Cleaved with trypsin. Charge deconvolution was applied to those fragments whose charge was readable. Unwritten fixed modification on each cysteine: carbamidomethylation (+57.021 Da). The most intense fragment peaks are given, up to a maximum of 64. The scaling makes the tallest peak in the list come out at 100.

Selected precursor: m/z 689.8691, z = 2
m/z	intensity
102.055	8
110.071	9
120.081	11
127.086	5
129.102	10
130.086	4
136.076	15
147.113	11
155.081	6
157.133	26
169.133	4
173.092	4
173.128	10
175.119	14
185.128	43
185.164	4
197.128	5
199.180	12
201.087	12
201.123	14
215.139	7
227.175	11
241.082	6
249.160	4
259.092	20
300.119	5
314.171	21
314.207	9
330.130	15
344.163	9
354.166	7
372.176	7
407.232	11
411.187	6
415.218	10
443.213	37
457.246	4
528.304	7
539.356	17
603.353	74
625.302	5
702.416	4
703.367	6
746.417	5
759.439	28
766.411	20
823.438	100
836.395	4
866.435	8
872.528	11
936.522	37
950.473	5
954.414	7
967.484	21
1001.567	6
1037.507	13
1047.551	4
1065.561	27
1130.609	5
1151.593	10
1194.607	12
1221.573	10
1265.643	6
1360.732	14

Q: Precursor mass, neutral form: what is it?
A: 1377.724 Da. Working: subtract the proton mass 1.00728 from the m/z, then multiply by 2.

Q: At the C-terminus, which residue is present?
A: K = lysine.

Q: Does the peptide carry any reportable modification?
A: Yes; oxidation on M10.

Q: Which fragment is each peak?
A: 823.44 y7, 603.35 y5, 185.13 b2, 443.21 b4, 936.52 y8, 759.44 y7-CH4SO, 1065.56 y9, 157.13 a2, 314.17 b3, 766.41 y6, 259.09 int(EE), 539.36 y5-CH4SO, 136.08 imm(Y), 330.13 int(AEE), 201.09 int(AE), 1194.61 y10, 147.11 y1, 407.23 y3, 872.53 y8-CH4SO, 129.10 y1-H2O, 415.22 a4, 344.16 int(PVM(+15.99)), 102.06 imm(E), 372.18 int(EEI), 354.17 int(EEI-H2O), 1265.64 y11, 241.08 int(EE-H2O), 1001.57 y9-CH4SO, 1130.61 y10-CH4SO, 197.13 int(PV), 169.13 int(PV-CO), 457.25 int(PVM(+15.99)I), 1047.55 y9-H2O, 702.42 y6-CH4SO, 130.09 y1-NH3, 173.09 int(AE-CO)

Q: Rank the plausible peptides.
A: {"LAEEIGYPVM(+15.99)IK": "firm, 99%"}

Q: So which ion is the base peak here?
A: What appears at m/z 823.438 is y7, namely the last 7 residues (GYPVMIK), charge 1+.